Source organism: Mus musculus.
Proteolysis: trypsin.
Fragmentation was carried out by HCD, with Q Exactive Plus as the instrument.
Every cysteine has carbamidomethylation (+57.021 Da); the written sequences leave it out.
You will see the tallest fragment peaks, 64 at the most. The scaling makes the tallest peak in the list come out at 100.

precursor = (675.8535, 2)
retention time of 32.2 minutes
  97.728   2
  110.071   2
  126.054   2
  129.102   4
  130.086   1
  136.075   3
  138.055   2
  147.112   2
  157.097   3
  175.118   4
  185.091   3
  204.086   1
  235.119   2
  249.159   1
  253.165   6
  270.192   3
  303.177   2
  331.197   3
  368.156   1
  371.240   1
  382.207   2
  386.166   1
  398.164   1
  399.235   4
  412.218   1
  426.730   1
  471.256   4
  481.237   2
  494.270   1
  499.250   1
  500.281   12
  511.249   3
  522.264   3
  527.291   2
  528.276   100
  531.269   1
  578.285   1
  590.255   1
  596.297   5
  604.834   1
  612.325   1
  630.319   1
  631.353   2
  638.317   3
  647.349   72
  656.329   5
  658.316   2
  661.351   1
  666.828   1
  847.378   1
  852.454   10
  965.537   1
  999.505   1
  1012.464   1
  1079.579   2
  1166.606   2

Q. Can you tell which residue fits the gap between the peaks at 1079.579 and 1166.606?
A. The spacing comes out at 87.027. That corresponds to serine (S), residue mass 87.032.

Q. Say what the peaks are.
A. imm. H 110.071, y(1)-H2O 129.102, y(1)-NH3 130.086, y(1) 147.112, a(2) 157.097, b(2) 185.091, y(3) 331.197, b(5)-H2O 368.156, b(5) 386.166, y(8) 2+ 426.730, a(6) 471.256, b(6)-H2O 481.237, b(6) 499.250, b(7)-H2O 578.285, b(7) 596.297, y(6)-H2O 638.317, y(6) 656.329, y(8) 852.454, y(9) 965.537, y(11) 1079.579, y(12) 1166.606

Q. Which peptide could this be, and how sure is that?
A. SPSGGLPVSTHPSK
Estimated confidence: high, 99%
Other possibilities: none

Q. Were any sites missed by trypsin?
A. Missed sites: 0.